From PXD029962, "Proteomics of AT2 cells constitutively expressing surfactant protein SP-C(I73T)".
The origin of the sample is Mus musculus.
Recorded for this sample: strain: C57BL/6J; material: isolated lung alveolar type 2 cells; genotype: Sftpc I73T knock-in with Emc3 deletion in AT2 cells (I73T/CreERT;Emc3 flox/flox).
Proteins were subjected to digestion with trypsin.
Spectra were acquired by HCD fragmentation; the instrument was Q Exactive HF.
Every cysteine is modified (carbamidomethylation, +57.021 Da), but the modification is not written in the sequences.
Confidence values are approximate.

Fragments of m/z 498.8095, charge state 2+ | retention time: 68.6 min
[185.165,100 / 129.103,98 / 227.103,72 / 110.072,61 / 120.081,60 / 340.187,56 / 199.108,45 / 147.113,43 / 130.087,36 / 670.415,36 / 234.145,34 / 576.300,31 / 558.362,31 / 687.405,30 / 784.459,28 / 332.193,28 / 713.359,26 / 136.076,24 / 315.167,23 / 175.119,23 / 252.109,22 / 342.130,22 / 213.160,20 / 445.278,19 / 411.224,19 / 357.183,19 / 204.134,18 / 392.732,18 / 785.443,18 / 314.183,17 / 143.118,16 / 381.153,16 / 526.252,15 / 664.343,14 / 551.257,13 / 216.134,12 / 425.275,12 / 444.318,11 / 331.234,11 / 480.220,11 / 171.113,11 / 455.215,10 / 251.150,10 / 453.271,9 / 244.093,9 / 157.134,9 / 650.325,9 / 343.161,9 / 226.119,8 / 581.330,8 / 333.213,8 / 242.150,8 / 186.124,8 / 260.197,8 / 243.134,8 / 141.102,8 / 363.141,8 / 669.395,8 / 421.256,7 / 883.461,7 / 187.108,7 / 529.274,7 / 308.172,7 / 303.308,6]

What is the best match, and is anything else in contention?
VLPELIQGK (0.99)

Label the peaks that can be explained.
a2 at 185.165 | y1-H2O at 129.103 | int LPE at 340.187 | y1 at 147.113 | y1-NH3 at 130.087 | y5 at 558.362 | y6 at 687.405 | y7 at 784.459 | y3 at 332.193 | y3-NH3 at 315.167 | b2 at 213.160 | y4 at 445.278 | y2 at 204.134 | y7^2 at 392.732 | y3-H2O at 314.183 | int LPEL at 453.271 | int PELIQ at 581.330 | y2-H2O at 186.124 | y6-H2O at 669.395 | y2-NH3 at 187.108
Likely co-fragmented peptide: IVDPEIALK (2+, m/z 499.30): y2 at 260.197 | y3 at 331.234 | y4 at 444.318 | y6 at 670.415 | y7 at 785.443